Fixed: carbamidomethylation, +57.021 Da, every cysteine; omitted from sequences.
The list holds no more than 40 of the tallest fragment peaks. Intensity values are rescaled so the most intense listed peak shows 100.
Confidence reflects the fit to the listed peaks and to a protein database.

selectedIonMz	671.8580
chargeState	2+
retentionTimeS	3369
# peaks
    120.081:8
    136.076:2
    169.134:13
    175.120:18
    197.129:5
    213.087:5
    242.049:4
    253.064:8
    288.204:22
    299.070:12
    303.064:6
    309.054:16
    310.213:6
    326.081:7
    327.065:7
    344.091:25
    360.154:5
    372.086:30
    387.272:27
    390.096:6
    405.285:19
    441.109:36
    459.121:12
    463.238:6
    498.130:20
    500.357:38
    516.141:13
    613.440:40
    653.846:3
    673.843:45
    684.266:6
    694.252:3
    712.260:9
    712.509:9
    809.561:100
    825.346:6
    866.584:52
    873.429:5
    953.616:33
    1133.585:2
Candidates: {"[Carbamyl]-EGCSGPVLLVLR": "90%"}
Modifications: carbamylation on the N-terminus; Calculated mass: 1341.7075 Da; Backbone bonds with an ion: 9 of 11; Organism: Homo sapiens; Residues whose order the peaks leave open: E1-C3
Peaks accounted for: 175.120 [y1], 288.204 [y2], 387.272 [y3], 500.357 [y4], 613.440 [y5], 712.509 [y6], 809.561 [y7], 405.285 [y7++], 866.584 [y8], 953.616 [y9], 169.134 [internal-PV-CO], 197.129 [internal-PV], 310.213 [internal-PVL]

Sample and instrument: The sample under study is from Homo sapiens. Fragmentation: HCD.